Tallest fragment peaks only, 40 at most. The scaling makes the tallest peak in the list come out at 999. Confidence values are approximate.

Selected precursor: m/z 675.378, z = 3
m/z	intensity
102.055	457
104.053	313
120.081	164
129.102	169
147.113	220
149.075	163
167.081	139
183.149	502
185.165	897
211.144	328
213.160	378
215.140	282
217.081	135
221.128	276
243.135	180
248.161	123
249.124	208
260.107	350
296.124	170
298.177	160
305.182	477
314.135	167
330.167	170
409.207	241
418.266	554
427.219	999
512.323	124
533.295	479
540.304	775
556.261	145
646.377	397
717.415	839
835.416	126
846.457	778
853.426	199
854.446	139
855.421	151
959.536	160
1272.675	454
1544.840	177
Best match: no peptide assigned

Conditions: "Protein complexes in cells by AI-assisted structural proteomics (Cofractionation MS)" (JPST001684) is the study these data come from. Sample origin: Bacillus subtilis subsp. subtilis str. 168. Digestion protease: trypsin. MS/MS acquired on Q Exactive.